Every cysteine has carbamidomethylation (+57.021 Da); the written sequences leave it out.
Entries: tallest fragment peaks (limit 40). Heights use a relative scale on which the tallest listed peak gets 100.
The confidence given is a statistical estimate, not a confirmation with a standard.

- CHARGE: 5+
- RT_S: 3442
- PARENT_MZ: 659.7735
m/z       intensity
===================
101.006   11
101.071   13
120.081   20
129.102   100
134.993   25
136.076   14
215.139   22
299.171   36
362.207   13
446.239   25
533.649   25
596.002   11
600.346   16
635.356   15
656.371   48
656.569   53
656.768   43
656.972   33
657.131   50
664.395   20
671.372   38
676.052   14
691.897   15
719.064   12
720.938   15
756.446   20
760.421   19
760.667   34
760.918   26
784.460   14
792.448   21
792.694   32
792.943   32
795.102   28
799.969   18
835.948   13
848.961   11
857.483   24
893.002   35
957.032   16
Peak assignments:
600.346	y(10)(2+)
664.395	y(11)(2+)
720.938	y(12)(2+)
799.969	y(14)(2+)
533.649	y(14)(3+)
857.483	y(15)(2+)
893.002	y(16)(2+)
957.032	y(17)(2+)
676.052	y(18)(3+)
719.064	y(19)(3+)
795.102	y(21)(3+)
129.102	b(2)(2+)
671.372	b(6)
784.460	b(7)
635.356	b(11)(2+)
691.897	b(12)(2+)
848.961	b(15)(2+)
656.371	precursor-17(5+)
101.071	imm(Q)
656.569	precursor-17(5+) iso1
656.768	precursor-17(5+) iso2
656.972	precursor-17(5+) iso3
Best hit: KKLEGDLKDLELQADSAIKGREEAIKQLR (0.99)
Modified residues: none
Molecular formula: C142H248N42O47
Theoretical neutral mass: 3293.8307 Da
Protein: Myosin-11 (MYH11, P35749)
Location: 1620-1648
Organism: Homo sapiens

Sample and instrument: The sample analysed here came from Homo sapiens. Conditions of this sample: run type: fraction series; material: ureter tissue; clinical group: healthy; extract: whole tissue protein extract, OFFGel isoelectric focusing prefractionation, tryptic digest; method: Q Exactive, 120 min reversed-phase gradient, DDA; fraction: OFFGel fraction 5. Protein cleavage by trypsin. These are HCD spectra.